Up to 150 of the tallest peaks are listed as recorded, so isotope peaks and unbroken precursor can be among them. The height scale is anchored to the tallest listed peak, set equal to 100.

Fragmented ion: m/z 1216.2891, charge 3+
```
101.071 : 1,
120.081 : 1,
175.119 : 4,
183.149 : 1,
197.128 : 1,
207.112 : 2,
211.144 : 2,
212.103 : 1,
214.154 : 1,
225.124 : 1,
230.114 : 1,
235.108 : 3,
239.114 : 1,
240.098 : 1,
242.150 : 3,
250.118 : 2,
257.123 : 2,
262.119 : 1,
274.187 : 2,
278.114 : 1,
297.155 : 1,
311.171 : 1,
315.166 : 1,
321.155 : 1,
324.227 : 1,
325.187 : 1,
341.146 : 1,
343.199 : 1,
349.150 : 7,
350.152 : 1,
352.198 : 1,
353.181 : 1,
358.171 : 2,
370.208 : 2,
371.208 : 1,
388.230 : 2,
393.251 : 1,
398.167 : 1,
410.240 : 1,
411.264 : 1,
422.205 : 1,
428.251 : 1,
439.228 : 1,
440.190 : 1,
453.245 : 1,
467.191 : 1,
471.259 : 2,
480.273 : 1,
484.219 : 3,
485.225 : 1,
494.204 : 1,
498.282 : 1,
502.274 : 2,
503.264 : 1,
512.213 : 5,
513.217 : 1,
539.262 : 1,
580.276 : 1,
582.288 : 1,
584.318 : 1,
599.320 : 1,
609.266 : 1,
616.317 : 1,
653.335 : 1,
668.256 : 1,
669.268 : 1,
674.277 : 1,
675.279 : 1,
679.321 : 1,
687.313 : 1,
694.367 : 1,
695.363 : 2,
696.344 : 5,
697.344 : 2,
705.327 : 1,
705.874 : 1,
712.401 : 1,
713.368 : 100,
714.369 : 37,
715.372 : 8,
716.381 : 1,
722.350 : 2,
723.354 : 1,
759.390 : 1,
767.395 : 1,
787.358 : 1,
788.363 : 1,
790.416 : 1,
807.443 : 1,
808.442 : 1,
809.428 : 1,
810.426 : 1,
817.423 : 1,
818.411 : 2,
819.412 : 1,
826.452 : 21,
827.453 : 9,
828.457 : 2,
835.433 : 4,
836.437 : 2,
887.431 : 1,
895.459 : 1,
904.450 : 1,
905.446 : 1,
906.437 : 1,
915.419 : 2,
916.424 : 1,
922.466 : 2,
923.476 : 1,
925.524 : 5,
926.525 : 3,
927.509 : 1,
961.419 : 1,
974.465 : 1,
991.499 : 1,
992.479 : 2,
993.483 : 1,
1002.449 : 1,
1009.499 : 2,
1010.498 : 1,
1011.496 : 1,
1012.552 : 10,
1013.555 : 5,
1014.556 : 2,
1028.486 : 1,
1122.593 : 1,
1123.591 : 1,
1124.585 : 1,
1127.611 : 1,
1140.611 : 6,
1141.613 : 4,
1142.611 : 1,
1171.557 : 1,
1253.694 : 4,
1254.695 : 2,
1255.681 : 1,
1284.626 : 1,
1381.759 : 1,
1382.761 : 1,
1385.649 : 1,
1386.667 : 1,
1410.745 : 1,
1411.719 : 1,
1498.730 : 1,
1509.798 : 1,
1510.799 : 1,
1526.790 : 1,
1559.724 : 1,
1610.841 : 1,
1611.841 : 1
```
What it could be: {"SFNYPLLSSPGDQFEIQLTQQLQSVIPNNNVR": "99%"}
Modified residues: none
Formula: C162H252N44O52
Monoisotopic mass: 3645.8427 Da
Precursor mass error: +0.8 ppm
Bond coverage: 21 of 31
Protein: Leucine-rich repeat-containing protein 37A3 (LRRC37A3, O60309)
Order not shown by the fragments: S1-F2, P10-T19
Matched peaks: 101.071: Q immonium, 120.081: F immonium, 175.119: y1, 183.149: internal PL-CO, 207.112: a2, 211.144: internal PL, 212.103: internal PN, 214.154: internal IQ-CO, 230.114: internal TQ, 235.108: b2, 242.150: internal IQ, 250.118: internal NY-CO, 257.123: internal QQ, 262.119: internal FN, 274.187: y2, 278.114: internal NY, 297.155: internal QSV-H2O, 315.166: internal QSV, 321.155: a3, 324.227: internal PLL, 325.187: internal IPN, 343.199: internal QLT, 349.150: b3, 350.152: b3 iso1, 358.171: internal TQQ, 370.208: internal QQL, 371.208: internal QQL iso1, 388.230: y3, 398.167: internal PGDQ, 428.251: internal LQSV, 439.228: internal IPNN, 440.190: internal PNNN, 471.259: internal QLTQ, 484.219: a4, 485.225: a4 iso1, 494.204: b4-H2O, 502.274: y4, 512.213: b4, 513.217: b4 iso1, 609.266: b5, 616.317: y5, 674.277: internal PGDQFE, 675.279: internal PGDQFE iso1, 696.344: y6-NH3, 697.344: y6-NH3 iso1, 705.327: b6-NH3, 713.368: y6, 714.369: y6 iso1, 715.372: y6 iso2, 716.381: y6 iso3, 722.350: b6, 723.354: b6 iso1, 807.443: a7, 808.442: a7 iso1, 809.428: y7-NH3, 810.426: y7-NH3 iso1, 817.423: b7-H2O, 818.411: b7-NH3, 819.412: b7-NH3 iso1, 826.452: y7, 827.453: y7 iso1, 828.457: y7 iso2, 835.433: b7, 836.437: b7 iso1, 904.450: b8-H2O, 905.446: b8-NH3, 922.466: b8, 923.476: b8 iso1, 925.524: y8, 926.525: y8 iso1, 992.479: b9-NH3, 993.483: b9-NH3 iso1, 1009.499: b9, 1010.498: b9 iso1, 1011.496: b9 iso2, 1012.552: y9, 1013.555: y9 iso1, 1014.556: y9 iso2, 1122.593: y10-H2O, 1123.591: y10-NH3, 1124.585: y10-NH3 iso1, 1140.611: y10, 1141.613: y10 iso1, 1142.611: y10 iso2, 1253.694: y11, 1254.695: y11 iso1, 1381.759: y12, 1382.761: y12 iso1, 1509.798: y13, 1510.799: y13 iso1

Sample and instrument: Material from Homo sapiens was analysed. Sample details: material: ejaculated spermatozoa. enzyme=trypsin. The fragmentation method was HCD.